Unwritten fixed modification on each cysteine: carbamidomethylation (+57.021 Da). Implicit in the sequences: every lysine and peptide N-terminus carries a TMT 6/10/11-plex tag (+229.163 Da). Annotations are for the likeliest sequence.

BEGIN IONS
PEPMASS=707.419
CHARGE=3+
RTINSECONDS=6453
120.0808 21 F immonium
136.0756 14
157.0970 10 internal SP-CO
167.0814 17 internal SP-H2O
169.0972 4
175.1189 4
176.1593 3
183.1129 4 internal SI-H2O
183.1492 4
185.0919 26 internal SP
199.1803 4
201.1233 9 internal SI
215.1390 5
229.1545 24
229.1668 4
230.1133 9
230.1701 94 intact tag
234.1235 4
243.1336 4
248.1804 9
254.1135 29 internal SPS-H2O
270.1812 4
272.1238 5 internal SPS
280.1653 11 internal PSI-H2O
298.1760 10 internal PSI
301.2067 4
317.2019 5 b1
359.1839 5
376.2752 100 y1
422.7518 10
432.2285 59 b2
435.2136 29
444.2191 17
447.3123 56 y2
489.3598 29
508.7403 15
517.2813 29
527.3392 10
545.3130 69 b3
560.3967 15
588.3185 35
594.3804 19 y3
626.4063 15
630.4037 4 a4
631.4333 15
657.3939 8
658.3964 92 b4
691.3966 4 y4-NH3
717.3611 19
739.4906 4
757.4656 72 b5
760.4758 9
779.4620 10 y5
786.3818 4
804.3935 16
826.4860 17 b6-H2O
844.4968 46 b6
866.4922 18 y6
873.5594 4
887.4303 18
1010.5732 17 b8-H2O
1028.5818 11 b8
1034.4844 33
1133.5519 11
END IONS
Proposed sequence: SDIIVSPSILSANFAK
Match confidence: 99%
Theoretical neutral mass: 2119.2295 Da
Cleavages seen: 12 of 15
Stretches of unproven order: P7-S8, A12-N13

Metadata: Protein cleavage by trypsin. The instrument was Q Exactive, and the fragmentation method was HCD.